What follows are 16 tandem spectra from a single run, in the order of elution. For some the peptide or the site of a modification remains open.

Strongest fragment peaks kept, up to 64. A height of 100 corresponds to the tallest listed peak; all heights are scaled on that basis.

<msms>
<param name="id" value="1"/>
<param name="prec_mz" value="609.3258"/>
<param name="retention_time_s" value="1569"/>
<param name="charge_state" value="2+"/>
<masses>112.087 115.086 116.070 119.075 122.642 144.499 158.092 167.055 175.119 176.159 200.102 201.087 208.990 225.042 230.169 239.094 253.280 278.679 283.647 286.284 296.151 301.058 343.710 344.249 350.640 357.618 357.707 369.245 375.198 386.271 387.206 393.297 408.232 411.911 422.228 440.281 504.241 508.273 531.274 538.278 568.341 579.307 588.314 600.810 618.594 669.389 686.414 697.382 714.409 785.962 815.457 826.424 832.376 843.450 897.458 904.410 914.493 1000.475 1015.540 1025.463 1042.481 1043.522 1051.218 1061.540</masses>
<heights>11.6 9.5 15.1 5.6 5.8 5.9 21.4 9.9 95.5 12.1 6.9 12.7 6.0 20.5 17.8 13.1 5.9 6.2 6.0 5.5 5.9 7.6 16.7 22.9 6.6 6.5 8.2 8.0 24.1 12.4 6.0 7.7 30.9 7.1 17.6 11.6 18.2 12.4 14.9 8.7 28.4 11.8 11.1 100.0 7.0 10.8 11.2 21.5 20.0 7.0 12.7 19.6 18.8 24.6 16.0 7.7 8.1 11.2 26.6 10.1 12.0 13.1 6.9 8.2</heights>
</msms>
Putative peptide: [TMT6plex]-RAQEEAER
Conf.: 90%
Cleavages seen: 5 of 7 | Protein: Ezrin (EZR, P15311)
Ions assigned: {"y1": 175.119, "y3": 375.198, "y4": 504.241, "y7": 832.376, "b1": 386.271, "b4": 714.409, "b4^2": 357.707, "b5": 843.450, "b5^2": 422.228, "b6": 914.493, "b7": 1043.522, "y1-NH3": 158.092, "b2-NH3": 440.281, "b3-NH3": 568.341, "b4-NH3": 697.382, "b5-NH3": 826.424, "b6-NH3": 897.458, "a4": 686.414, "a5": 815.457, "a7": 1015.540, "prec-NH3^2": 600.810, "int(AQ)": 200.102, "int(EA)": 201.087, "Imm-R-NH3": 112.087, "tag ion": 230.169}

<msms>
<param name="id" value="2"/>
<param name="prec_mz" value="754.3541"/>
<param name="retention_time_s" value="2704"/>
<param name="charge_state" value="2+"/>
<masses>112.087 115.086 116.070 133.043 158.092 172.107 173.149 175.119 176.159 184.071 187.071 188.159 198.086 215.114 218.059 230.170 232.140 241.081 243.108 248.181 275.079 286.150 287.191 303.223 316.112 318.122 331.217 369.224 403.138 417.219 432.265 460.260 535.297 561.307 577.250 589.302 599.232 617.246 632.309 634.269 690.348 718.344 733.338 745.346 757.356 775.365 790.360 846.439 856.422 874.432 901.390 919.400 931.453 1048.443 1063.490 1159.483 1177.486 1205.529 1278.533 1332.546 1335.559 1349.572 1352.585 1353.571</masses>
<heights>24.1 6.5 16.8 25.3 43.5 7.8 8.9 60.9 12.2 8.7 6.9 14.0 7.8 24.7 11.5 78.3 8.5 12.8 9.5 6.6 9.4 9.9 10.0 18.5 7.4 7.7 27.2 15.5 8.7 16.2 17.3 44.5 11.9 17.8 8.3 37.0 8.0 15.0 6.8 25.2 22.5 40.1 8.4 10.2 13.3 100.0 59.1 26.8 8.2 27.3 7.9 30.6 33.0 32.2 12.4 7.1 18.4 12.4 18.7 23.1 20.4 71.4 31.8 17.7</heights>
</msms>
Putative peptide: [TMT6plex]-TEEEGVGC[Carbamidomethyl]GGAGR
Conf.: 99%
Cleavages seen: 11 of 12 | Protein: Chromatin assembly factor 1 subunit A (CHAF1A, Q13111)
Ions assigned: {"y1": 175.119, "y2": 232.140, "y5": 417.219, "y6": 577.250, "y7": 634.269, "y8": 733.338, "y9": 790.360, "y10": 919.400, "y11": 1048.443, "y12": 1177.486, "b1": 331.217, "b2": 460.260, "b3": 589.302, "b4": 718.344, "b5": 775.365, "b6": 874.432, "b7": 931.453, "b10": 1205.529, "y1-NH3": 158.092, "y2-NH3": 215.114, "y3-NH3": 286.150, "y7-NH3": 617.246, "y10-H2O": 901.390, "y12-H2O": 1159.483, "b5-H2O": 757.356, "b6-H2O": 856.422, "a1": 303.223, "a2": 432.265, "a3": 561.307, "a4": 690.348, "a6": 846.439, "prec-H2O^2": 745.346, "int(EG)": 187.071, "int(GC[Carbamidomethyl])": 218.059, "int(GGAG)": 243.108, "int(GC[Carbamidomethyl]G)": 275.079, "int(EEG)": 316.112, "Imm-R-NH3": 112.087, "Imm-C(cam)": 133.043, "tag ion": 230.170}

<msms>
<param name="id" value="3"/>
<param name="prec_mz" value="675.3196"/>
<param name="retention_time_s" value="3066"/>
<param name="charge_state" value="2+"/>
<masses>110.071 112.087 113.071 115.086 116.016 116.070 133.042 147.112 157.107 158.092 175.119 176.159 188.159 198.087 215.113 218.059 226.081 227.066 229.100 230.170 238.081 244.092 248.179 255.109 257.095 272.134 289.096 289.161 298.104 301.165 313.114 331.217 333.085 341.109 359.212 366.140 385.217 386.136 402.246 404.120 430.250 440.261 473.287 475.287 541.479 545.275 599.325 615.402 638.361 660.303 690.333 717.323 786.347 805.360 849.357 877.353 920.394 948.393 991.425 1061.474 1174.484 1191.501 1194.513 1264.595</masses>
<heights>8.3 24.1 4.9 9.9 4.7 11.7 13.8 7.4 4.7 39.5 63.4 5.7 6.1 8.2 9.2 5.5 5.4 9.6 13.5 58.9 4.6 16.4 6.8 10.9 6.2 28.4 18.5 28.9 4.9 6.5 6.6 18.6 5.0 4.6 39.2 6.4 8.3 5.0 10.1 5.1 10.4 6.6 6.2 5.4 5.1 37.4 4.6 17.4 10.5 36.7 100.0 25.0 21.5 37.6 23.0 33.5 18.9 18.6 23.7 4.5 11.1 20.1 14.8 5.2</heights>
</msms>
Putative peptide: [TMT6plex]-EADDGC[Carbamidomethyl]ALGGR
Conf.: 99%
Cleavages seen: 9 of 10 | Protein: Pentatricopeptide repeat-containing protein 1, mitochondrial (PTCD1, O75127)
Ions assigned: {"y1": 175.119, "y3": 289.161, "y4": 402.246, "y5": 473.287, "y7": 690.333, "y8": 805.360, "y9": 920.394, "y10": 991.425, "b1": 359.212, "b2": 430.250, "b3": 545.275, "b4": 660.303, "b5": 717.323, "b6": 877.353, "b7": 948.393, "b8": 1061.474, "y1-H2O": 157.107, "y1-NH3": 158.092, "y2-NH3": 215.113, "y3-NH3": 272.134, "y4-NH3": 385.217, "a1": 331.217, "a6": 849.357, "int(GC[Carbamidomethyl])": 218.059, "int(GC[Carbamidomethyl]A)": 289.096, "int(DGC[Carbamidomethyl])": 333.085, "int(DGC[Carbamidomethyl]A)": 404.120, "Imm-R-NH3": 112.087, "Imm-C(cam)": 133.042, "tag ion": 230.170}

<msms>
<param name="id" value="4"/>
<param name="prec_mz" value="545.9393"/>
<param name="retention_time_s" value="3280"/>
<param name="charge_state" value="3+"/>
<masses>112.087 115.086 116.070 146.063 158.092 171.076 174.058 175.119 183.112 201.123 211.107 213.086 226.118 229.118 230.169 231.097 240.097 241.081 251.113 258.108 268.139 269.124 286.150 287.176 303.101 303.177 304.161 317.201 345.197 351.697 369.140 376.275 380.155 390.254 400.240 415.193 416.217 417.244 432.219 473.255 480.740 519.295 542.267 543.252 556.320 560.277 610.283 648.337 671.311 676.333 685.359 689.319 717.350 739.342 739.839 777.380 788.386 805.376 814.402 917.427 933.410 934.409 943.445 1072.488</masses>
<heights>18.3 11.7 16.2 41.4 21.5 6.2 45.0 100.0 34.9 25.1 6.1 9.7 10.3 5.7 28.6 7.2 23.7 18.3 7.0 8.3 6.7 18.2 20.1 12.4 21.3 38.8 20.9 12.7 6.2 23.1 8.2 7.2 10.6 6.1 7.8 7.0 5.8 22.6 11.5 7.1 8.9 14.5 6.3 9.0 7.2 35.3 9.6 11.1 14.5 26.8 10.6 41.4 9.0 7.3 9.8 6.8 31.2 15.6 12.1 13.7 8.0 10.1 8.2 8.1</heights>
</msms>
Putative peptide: [TMT6plex]-STEEEEERLER
Conf.: 99%
Cleavages seen: 8 of 10 | Protein: Carnosine N-methyltransferase (CARNMT1, Q8N4J0)
Ions assigned: {"y1": 175.119, "y2": 304.161, "y3": 417.244, "y4^2": 287.176, "y5^2": 351.697, "y6^2": 416.217, "y7^2": 480.740, "b1": 317.201, "b4": 676.333, "b5": 805.376, "b6": 934.409, "b8^2": 610.283, "y1-NH3": 158.092, "y2-H2O": 286.150, "y4-NH3": 556.320, "y5-NH3": 685.359, "y6-NH3": 814.402, "y7-NH3": 943.445, "y8-NH3": 1072.488, "b2-H2O": 400.240, "a2": 390.254, "a3": 519.295, "a4": 648.337, "a5": 777.380, "int(EER)": 415.193, "Imm-R-NH3": 112.087, "tag ion": 230.169}

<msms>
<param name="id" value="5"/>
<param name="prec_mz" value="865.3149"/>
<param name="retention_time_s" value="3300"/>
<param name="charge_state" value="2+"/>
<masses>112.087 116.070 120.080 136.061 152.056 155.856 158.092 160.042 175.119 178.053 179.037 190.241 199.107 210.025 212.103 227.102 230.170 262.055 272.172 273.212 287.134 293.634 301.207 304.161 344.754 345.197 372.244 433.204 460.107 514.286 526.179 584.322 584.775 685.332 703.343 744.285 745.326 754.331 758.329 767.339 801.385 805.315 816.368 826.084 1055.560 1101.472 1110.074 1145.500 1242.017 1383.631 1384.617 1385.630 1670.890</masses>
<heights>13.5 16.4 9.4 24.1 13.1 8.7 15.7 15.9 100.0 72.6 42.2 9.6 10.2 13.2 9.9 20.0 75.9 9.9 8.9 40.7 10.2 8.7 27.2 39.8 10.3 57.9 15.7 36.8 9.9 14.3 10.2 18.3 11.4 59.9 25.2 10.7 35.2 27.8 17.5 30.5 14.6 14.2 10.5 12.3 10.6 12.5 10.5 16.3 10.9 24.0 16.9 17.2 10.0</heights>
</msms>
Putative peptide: [TMT6plex]-AAS[Phospho]EDMT[Phospho]SDEER
Conf.: 55%
Next best: [TMT6plex]-AAS[Phospho]EDMTS[Phospho]DEER [35%]; [TMT6plex]-AASEDMT[Phospho]S[Phospho]DEER [10%]
Too few site-determining ions to place the modification firmly.
Protein: Protein capicua homolog (CIC, Q96RK0)
Ions assigned (best match): {"y1": 175.119, "y2": 304.161, "y3": 433.204, "b1": 301.207, "b2": 372.244, "y1-NH3": 158.092, "y2-NH3": 287.134, "b5-H3PO4": 685.332, "b6-H3PO4": 816.368, "a1": 273.212, "Imm-R-NH3": 112.087, "tag ion": 230.170}

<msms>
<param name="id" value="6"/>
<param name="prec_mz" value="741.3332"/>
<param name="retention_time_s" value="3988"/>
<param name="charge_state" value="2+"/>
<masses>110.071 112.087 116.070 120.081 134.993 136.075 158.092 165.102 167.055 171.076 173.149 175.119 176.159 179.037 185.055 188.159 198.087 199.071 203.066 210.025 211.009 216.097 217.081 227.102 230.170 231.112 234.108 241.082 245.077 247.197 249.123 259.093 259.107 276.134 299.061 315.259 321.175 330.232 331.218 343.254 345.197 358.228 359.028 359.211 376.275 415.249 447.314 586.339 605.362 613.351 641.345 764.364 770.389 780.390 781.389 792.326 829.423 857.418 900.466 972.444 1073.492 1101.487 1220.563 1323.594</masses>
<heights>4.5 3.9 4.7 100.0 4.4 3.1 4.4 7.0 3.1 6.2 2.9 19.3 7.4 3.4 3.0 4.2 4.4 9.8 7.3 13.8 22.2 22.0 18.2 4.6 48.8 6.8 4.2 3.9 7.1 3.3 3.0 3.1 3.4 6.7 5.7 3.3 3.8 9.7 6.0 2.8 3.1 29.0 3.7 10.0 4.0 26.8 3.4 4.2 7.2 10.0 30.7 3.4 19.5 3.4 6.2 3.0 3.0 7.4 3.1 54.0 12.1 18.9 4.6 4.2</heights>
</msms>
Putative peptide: [TMT6plex]-QGPEESDEFQS
Conf.: 99%
Cleavages seen: 8 of 10 | Protein: Interleukin-1 receptor-associated kinase 1 (IRAK1, P51617)
Ions assigned: {"y2": 234.108, "b1": 358.228, "b2": 415.249, "b4": 641.345, "b5": 770.389, "b6": 857.418, "b7": 972.444, "b8": 1101.487, "y2-H2O": 216.097, "y2-NH3": 217.081, "a1": 330.232, "a4": 613.351, "a6": 829.423, "a8": 1073.492, "int(SD-H2O)": 185.055, "int(SD)": 203.066, "int(PE)": 227.102, "int(EE-H2O)": 241.082, "int(DE)": 245.077, "int(EE)": 259.093, "int(FQ)": 276.134, "Imm-F": 120.081, "tag ion": 230.170}

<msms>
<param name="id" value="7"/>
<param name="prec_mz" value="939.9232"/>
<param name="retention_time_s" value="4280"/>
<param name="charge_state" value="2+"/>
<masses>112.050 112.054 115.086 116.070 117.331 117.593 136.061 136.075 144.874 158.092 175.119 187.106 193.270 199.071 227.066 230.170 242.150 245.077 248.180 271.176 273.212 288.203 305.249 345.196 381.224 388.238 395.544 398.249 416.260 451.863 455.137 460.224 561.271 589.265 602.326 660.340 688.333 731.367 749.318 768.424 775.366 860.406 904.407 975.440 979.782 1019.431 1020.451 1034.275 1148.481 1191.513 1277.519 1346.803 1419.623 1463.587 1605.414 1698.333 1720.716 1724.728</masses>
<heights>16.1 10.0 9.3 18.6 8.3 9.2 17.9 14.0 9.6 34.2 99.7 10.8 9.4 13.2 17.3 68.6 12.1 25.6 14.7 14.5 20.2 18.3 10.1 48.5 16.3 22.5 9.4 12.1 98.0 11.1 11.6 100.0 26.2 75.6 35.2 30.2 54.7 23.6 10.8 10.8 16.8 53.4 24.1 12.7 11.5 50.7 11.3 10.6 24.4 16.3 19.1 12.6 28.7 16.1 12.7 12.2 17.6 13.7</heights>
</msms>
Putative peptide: [TMT6plex]-DDEVSEDEEADQLR
Conf.: 99%
Cleavages seen: 12 of 13 | Protein: Peroxisomal leader peptide-processing protease (TYSND1, Q2T9J0)
Ions assigned: {"y1": 175.119, "y2": 288.203, "y3": 416.260, "y5": 602.326, "y6": 731.367, "y7": 860.406, "y8": 975.440, "y10": 1191.513, "y12": 1419.623, "b1": 345.196, "b2": 460.224, "b3": 589.265, "b4": 688.333, "b5": 775.366, "b6": 904.407, "b7": 1019.431, "b8": 1148.481, "b9": 1277.519, "b11": 1463.587, "y1-NH3": 158.092, "y2-NH3": 271.176, "y3-H2O": 398.249, "a3": 561.271, "a4": 660.340, "int(VS)": 187.106, "int(DE-H2O)": 227.066, "int(QL)": 242.150, "int(DE)": 245.077, "tag ion": 230.170}

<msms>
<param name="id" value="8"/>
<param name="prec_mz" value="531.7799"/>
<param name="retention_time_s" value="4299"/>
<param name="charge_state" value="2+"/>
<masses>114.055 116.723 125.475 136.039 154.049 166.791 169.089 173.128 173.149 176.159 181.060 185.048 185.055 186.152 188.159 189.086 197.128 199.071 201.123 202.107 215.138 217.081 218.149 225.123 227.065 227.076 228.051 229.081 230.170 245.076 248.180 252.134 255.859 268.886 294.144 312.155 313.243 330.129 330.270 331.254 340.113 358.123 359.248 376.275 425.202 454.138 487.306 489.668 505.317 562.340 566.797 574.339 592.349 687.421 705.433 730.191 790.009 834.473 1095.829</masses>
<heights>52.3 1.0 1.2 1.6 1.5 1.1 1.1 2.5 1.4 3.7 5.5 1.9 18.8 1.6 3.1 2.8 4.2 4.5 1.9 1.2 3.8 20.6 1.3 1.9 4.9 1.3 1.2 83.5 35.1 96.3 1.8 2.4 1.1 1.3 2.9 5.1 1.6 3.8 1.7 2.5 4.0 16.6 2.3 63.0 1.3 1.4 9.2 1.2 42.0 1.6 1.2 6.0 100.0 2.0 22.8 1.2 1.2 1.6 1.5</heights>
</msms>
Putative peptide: [Acetyl]-ADELSEK[TMT6plex]
Conf.: 99%
Cleavages seen: 6 of 6 | Protein: Caveolin-1 (CAV1, Q03135)
Ions assigned: {"y1": 376.275, "y2": 505.317, "y3": 592.349, "y4": 705.433, "y5": 834.473, "b1": 114.055, "b2": 229.081, "b3": 358.123, "y1-NH3": 359.248, "y2-H2O": 487.306, "y3-H2O": 574.339, "y4-H2O": 687.421, "b3-H2O": 340.113, "a3": 330.129, "int(LS-CO)": 173.128, "int(SE-CO)": 189.086, "int(SE-H2O)": 199.071, "int(LS)": 201.123, "int(SE)": 217.081, "int(DE-H2O)": 227.065, "int(DE)": 245.076, "tag ion": 230.170}

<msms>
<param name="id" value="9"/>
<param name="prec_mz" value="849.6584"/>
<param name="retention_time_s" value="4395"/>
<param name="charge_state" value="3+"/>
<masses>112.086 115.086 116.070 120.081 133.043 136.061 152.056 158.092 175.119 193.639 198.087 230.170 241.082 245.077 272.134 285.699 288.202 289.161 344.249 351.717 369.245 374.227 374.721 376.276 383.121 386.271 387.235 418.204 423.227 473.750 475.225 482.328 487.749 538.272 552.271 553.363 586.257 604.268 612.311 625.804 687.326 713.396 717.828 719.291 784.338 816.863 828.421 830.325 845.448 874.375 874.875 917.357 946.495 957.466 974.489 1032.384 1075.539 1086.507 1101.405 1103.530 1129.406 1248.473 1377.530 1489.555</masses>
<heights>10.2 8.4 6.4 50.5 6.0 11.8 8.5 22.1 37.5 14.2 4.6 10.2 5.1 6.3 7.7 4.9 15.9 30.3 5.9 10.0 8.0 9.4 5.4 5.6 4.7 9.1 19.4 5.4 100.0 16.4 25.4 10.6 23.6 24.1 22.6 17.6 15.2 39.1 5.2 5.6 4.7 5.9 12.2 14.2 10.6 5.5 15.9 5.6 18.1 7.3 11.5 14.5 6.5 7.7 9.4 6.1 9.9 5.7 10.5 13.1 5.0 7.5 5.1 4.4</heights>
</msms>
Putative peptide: [TMT6plex]-RIAC[Carbamidomethyl]DEEFS[Phospho]DS[Phospho]EDEGEGGR
Conf.: 99%
Cleavages seen: 12 of 18 | Protein: Histone deacetylase 2 (HDAC2, Q92769)
Ions assigned: {"y1": 175.119, "y3": 289.161, "y4": 418.204, "y5": 475.225, "y6": 604.268, "y7": 719.291, "b1": 386.271, "b1^2": 193.639, "b3^2": 285.699, "b5": 845.448, "b5^2": 423.227, "b6": 974.489, "b6^2": 487.749, "b7": 1103.530, "b7^2": 552.271, "b8^2": 625.804, "y1-NH3": 158.092, "y3-NH3": 272.134, "y6-H2O": 586.257, "y8-H2O": 830.325, "y9-H3PO4": 917.357, "y10-H3PO4": 1032.384, "b2-NH3": 482.328, "b3-NH3": 553.363, "b4-NH3": 713.396, "b5-NH3": 828.421, "b6-NH3": 957.466, "b7-NH3": 1086.507, "b10-H3PO4^2": 717.828, "a6": 946.495, "a7": 1075.539, "int(DE)": 245.077, "Imm-R-NH3": 112.086, "Imm-F": 120.081, "Imm-C(cam)": 133.043, "tag ion": 230.170}

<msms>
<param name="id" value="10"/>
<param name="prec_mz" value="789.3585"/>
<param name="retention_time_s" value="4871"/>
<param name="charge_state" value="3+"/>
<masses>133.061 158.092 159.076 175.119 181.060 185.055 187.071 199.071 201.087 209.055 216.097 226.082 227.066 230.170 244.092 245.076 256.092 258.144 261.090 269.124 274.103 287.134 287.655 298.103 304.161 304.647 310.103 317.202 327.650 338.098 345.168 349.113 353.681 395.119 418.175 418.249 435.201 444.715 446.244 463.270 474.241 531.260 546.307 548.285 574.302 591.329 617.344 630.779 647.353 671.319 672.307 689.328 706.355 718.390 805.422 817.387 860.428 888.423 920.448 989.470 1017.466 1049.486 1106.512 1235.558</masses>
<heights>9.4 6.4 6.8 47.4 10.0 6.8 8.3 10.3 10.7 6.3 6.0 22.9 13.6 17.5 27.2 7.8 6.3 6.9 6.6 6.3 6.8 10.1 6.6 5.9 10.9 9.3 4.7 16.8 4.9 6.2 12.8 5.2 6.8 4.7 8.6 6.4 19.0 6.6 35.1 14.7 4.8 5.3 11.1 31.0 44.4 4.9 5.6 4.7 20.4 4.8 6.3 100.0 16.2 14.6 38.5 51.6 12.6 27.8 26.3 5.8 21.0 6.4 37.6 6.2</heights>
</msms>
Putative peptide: [TMT6plex]-SEQDQAENEGEDSAVLMER
Conf.: 99%
Cleavages seen: 18 of 18
Ions assigned: {"y1": 175.119, "y2": 304.161, "y3": 435.201, "y4": 548.285, "y5": 647.353, "y6": 718.390, "y7": 805.422, "y8": 920.448, "y9": 1049.486, "y10": 1106.512, "y11": 1235.558, "b1": 317.202, "b2": 446.244, "b3": 574.302, "b4": 689.328, "b5": 817.387, "b6": 888.423, "b7": 1017.466, "y1-NH3": 158.092, "y2-NH3": 287.134, "y3-NH3": 418.175, "y4-NH3": 531.260, "b4-H2O": 671.319, "b4-NH3": 672.307, "a2": 418.249, "a3": 546.307, "a6": 860.428, "a7": 989.470, "int(SA)": 159.076, "int(EG)": 187.071, "int(AE)": 201.087, "int(QD-CO)": 216.097, "int(ED-H2O)": 227.066, "int(QD)": 244.092, "int(ED)": 245.076, "int(DSA-H2O)": 256.092, "int(SAV)": 258.144, "int(ME)": 261.090, "int(DSA)": 274.103, "tag ion": 230.170}

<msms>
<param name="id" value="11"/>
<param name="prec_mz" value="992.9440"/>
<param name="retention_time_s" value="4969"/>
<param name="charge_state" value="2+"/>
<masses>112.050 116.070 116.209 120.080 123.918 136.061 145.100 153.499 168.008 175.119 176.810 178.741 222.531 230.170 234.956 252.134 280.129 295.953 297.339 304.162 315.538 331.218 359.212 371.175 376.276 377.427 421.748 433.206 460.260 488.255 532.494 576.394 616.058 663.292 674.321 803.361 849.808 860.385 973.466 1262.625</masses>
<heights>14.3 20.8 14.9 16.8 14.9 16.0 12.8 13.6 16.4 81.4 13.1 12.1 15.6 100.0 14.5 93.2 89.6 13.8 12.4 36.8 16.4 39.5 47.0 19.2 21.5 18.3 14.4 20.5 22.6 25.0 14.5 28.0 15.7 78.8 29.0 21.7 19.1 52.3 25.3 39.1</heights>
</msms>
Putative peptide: [TMT6plex]-EEGEEGISFDTEEER
Conf.: 99%
Cleavages seen: 10 of 14 | Protein: Pre-mRNA-splicing factor ATP-dependent RNA helicase PRP16 (DHX38, Q92620)
Ions assigned: {"y1": 175.119, "y2": 304.162, "y3": 433.206, "y5": 663.292, "b1": 359.212, "b2": 488.255, "b4": 674.321, "b5": 803.361, "b6": 860.385, "b7": 973.466, "a1": 331.218, "a2": 460.260, "Imm-F": 120.080, "tag ion": 230.170}

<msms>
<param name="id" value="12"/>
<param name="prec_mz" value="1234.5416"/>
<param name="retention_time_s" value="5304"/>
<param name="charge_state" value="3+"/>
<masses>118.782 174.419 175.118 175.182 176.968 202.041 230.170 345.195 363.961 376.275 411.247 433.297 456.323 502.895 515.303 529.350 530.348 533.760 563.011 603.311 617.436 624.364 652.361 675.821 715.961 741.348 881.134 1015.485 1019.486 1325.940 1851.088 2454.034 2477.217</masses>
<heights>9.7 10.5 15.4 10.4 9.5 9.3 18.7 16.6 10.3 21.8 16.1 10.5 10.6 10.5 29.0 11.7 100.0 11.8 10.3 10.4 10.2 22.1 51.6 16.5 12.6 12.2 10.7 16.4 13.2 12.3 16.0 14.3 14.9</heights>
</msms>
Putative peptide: [TMT6plex]-DLGHPVEEEDELESGDQEDEDDESEDPGK[TMT6plex]
Conf.: 90%
Cleavages seen: 7 of 28 | Protein: General vesicular transport factor p115 (USO1, O60763)
Ions assigned: {"y1": 376.275, "y2": 433.297, "y3": 530.348, "b1": 345.195, "b3": 515.303, "b4": 652.361, "b10^2": 675.821, "a4": 624.364, "tag ion": 230.170}

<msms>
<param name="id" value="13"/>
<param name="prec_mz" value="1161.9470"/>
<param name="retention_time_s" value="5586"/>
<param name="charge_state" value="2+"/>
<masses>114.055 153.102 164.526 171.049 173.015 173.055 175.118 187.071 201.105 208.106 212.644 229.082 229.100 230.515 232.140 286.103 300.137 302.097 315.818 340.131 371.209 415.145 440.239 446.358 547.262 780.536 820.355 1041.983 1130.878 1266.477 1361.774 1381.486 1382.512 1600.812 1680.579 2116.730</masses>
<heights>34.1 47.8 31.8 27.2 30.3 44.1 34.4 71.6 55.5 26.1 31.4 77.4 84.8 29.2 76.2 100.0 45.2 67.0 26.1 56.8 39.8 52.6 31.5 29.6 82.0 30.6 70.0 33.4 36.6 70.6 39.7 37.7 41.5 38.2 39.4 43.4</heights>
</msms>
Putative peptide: [Acetyl]-ADGEEPMAVDGGC[Carbamidomethyl]GDTGDWEGR
Conf.: 90%
Cleavages seen: 9 of 21 | Protein: Isoform 2 of NEDD8-activating enzyme E1 catalytic subunit (UBA3, Q8TBC4-2)
Ions assigned: {"y1": 175.118, "y2": 232.140, "y4": 547.262, "y7": 820.355, "y12": 1266.477, "b1": 114.055, "b2": 229.082, "b3": 286.103, "b4": 415.145, "int(PMA)": 300.137, "int(DGE)": 302.097}

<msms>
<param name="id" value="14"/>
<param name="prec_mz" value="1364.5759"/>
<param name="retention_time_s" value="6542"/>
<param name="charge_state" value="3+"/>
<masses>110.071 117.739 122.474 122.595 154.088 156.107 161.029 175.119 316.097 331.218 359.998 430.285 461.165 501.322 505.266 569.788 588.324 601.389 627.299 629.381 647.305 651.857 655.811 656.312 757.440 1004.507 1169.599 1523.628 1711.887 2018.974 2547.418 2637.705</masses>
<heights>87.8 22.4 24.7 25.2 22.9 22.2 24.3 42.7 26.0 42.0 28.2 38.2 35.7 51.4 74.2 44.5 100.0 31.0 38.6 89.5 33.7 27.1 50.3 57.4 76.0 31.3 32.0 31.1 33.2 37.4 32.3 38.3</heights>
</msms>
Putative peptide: [TMT6plex]-TVAQQHDEDGIEEEDDDDDEIDDDDTISDWNLR
Conf.: 90%
Cleavages seen: 12 of 32 | Protein: Transportin-1 (TNPO1, Q92973)
Ions assigned: {"y1": 175.119, "y4": 588.324, "y8": 1004.507, "b1": 331.218, "b2": 430.285, "b3": 501.322, "b4": 629.381, "b5": 757.440, "b7^2": 505.266, "b8^2": 569.788, "b9^2": 627.299, "b10^2": 655.811, "a4": 601.389, "Imm-H": 110.071, "b10^2 M+1": 656.312}

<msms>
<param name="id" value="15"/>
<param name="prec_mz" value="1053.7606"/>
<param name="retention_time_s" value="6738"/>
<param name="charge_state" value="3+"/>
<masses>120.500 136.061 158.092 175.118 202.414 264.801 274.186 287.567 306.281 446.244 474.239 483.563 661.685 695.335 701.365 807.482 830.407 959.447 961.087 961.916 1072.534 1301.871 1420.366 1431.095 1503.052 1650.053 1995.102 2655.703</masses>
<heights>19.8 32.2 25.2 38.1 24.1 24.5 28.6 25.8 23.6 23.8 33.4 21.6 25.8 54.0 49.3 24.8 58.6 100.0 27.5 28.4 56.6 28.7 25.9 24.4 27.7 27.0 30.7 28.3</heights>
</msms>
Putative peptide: [TMT6plex]-DELNEELIQEES[Phospho]S[Phospho]EDEGEYEEVR
Conf.: 85%
Cleavages seen: 8 of 22 | Protein: Ribosome quality control complex subunit NEMF (NEMF, O60524)
Ions assigned: {"y1": 175.118, "y2": 274.186, "y5": 695.335, "b2": 474.239, "b4": 701.365, "b5": 830.407, "b6": 959.447, "b7": 1072.534, "y1-NH3": 158.092, "a2": 446.244}

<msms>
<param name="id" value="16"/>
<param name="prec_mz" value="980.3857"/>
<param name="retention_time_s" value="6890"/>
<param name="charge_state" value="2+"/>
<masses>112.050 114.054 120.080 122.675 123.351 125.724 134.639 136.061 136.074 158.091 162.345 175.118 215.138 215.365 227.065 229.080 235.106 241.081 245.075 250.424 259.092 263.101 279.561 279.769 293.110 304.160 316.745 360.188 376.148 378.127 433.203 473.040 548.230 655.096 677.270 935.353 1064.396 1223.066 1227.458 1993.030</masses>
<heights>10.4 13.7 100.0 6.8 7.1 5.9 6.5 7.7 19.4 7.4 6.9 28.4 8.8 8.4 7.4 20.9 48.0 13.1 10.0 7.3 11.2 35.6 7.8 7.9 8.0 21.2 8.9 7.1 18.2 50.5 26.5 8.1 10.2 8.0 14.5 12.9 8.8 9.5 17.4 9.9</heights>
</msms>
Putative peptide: [Acetyl]-ADFDEIYEEEEDEER
Conf.: 99%
Cleavages seen: 11 of 14 | Protein: Cysteine-rich hydrophobic domain-containing protein 2 (CHIC2, Q9UKJ5)
Ions assigned: {"y1": 175.118, "y2": 304.160, "y3": 433.203, "y4": 548.230, "y5": 677.270, "y7": 935.353, "y8": 1064.396, "y9": 1227.458, "b1": 114.054, "b2": 229.080, "b3": 376.148, "y1-NH3": 158.091, "int(DE-H2O)": 227.065, "int(DF-CO)": 235.106, "int(EE-H2O)": 241.081, "int(DE)": 245.075, "int(EE)": 259.092, "int(DF)": 263.101, "int(YE)": 293.110, "int(DFD)": 378.127, "Imm-F": 120.080, "Imm-Y": 136.074}

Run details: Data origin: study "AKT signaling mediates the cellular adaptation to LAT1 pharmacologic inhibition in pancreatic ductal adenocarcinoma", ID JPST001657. The biological source of the sample is Homo sapiens. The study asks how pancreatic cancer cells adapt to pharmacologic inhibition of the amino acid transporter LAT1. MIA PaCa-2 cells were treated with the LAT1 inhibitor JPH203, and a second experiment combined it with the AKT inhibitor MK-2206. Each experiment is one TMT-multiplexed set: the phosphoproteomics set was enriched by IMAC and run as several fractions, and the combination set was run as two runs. Experimental condition: strain: MIA PaCa-2; material: cells. Cleaved with trypsin. The mass spectrometer used for acquisition was Q Exactive.